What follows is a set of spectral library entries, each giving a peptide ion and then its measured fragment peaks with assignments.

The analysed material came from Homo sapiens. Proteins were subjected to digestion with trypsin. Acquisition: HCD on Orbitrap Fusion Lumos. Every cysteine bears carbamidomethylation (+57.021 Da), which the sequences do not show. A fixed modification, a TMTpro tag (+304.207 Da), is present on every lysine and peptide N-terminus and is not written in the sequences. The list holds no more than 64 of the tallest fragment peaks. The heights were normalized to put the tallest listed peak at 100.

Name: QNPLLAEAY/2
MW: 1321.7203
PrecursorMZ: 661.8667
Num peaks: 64
110.071 8
120.081 2
136.076 6 imm. Y
155.081 3
157.133 2 LA-CO internal
159.092 1
165.054 5
173.092 6 AE-CO internal
178.406 35
178.412 5
182.081 11 y1
183.149 4
185.128 2 LA internal
201.087 8 AE internal
230.170 4
233.180 2
253.118 7 y2
272.124 2 AEA internal
274.161 6
274.690 2
305.214 3 intact tag
308.690 4
314.171 3 LAE internal
322.688 16
324.228 1 PLL internal
352.207 2
356.719 3
365.232 5
365.734 9
379.230 16
418.299 2
433.273 11 b1
434.256 2
435.772 4
436.274 7
451.320 7
495.752 2
519.320 2 a2
546.313 2
546.357 1
547.316 100 b2
548.373 5
566.347 3
590.383 2
618.377 2
639.341 3
644.368 3 b3
703.407 3
709.846 2
710.350 2
729.458 4 a4
730.461 5
741.429 2
745.365 3
757.453 26 b4
843.546 3
853.436 5
870.537 7 b5
871.539 10
929.577 1
941.573 3 b6
942.575 4
979.509 3
1071.621 2
Certainty: 99%

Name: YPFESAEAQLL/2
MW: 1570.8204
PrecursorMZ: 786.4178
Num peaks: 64
110.071 4
120.081 9 imm. F
155.081 5
159.076 5 SA internal
159.092 5
173.092 3 AE-CO internal
175.119 3
178.399 4
178.404 40
178.410 68
181.061 8
183.076 8 AE-H2O internal
197.128 6
199.071 4
200.103 7 AQ internal
201.087 12 AE internal
214.155 4
230.170 5
245.186 7 y2
283.169 6
288.119 10 ESA internal
305.214 9 intact tag
311.135 5
338.182 5
355.234 7 y3-H2O
356.703 4
374.171 9 PFE internal
418.299 17
421.224 30
440.283 7 a1
443.193 9
446.730 4
451.320 13
455.735 60
464.741 23
468.278 100 b1
491.254 34
500.259 5
564.780 3
565.331 5 b2
579.378 3
594.321 9
602.348 4
661.283 5 PFESAE internal
684.404 4 a3
690.917 3
712.399 43 b3
715.430 4
732.320 4
764.374 5
777.457 5
813.448 4 a4
841.442 50 b4
895.427 4
910.463 31 b5-H2O
928.474 28 b5
959.589 7
960.593 12
971.513 4 a6
981.501 8 b6-H2O
999.511 23 b6
1128.553 27 b7
1199.589 16 b8
1327.649 4 b9
Certainty: 99%

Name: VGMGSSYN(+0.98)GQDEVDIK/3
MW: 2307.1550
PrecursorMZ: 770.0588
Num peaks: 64
136.076 27 imm. Y
172.071 4
178.404 51
178.411 48
190.082 3
201.123 6
217.081 5 DE-CO internal
223.107 4
230.170 9
233.180 3
244.092 5 QD internal
245.076 10 DE internal
283.103 6
284.088 4
301.114 15 N(+0.98)GQ internal
305.214 9 intact tag
326.134 4
373.135 4 QDE internal
376.288 7 a1
381.104 4
388.288 3
394.208 6
398.130 6
399.114 6
403.213 3
404.283 32 b1
416.141 20 N(+0.98)GQD internal
450.317 6
451.320 100 y1
461.304 16 b2
527.173 4
528.156 4
545.183 5
564.350 7 a3
564.404 48 y2
579.204 6
592.345 22 b3
644.252 3
649.366 20 b4
661.420 4 y3-H2O
678.429 5
679.431 93 y3
708.403 7 a5
718.386 7 b5-H2O
736.399 33 b5
761.460 5
778.500 33 y4
795.436 5 a6
805.420 31 b6-H2O
823.431 51 b6
889.532 4 y5-H2O
907.543 8 y5
940.488 3
958.499 18 a7
968.483 27 b7-H2O
986.493 40 b7
1022.569 16 y6
1101.521 9 b8
1130.548 3 a9
1158.542 14 b9
1286.602 8 b10
1322.680 4 y9
1401.623 3 b11
1821.833 5
Certainty: 99%